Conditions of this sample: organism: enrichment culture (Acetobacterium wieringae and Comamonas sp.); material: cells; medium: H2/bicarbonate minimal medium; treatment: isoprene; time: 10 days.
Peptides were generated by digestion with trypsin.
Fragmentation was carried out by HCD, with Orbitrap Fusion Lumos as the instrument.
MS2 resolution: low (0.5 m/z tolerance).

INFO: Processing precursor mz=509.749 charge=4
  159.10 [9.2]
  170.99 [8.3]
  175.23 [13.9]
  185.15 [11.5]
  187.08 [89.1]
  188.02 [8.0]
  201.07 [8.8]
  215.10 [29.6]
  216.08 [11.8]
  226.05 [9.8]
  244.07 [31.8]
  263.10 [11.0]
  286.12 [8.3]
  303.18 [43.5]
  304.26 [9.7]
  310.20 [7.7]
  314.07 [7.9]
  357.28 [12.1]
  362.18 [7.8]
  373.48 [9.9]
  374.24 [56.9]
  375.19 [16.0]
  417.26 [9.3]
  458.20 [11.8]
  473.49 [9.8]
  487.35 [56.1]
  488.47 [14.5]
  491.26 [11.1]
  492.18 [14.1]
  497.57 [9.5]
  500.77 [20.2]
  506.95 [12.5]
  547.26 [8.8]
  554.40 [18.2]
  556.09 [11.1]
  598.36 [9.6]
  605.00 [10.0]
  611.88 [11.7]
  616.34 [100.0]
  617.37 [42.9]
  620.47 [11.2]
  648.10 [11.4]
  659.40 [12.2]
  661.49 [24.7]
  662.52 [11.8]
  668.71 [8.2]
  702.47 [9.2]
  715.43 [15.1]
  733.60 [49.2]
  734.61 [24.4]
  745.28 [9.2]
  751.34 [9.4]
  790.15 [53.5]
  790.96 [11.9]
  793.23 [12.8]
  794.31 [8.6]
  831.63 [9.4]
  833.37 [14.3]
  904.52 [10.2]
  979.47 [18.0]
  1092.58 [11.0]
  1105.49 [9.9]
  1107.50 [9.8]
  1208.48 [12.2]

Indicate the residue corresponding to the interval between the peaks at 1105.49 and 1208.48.
Observed 102.99, residue mass 103.01, matched to cysteine (C).

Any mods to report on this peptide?
Yes, as follows: oxidation on M10.

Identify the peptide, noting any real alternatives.
- DVNEIGACRM(ox)CLVEIAGAR (confidence 99%)

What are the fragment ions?
  616.34 y6
  187.08 a2
  374.24 y4
  487.35 y5
  790.15 y15++
  733.60 y14++
  303.18 y3
  617.37 y6 isotope
  244.07 y5++
  215.10 b2
  661.49 b12++
  375.19 y4 isotope
  715.43 y7
  488.47 y5 isotope
  175.23 y1
  1208.48 b11
  458.20 b4
  605.00 b11++
  1105.49 b10
  598.36 y6-H2O
  286.12 y3-NH3 or b5++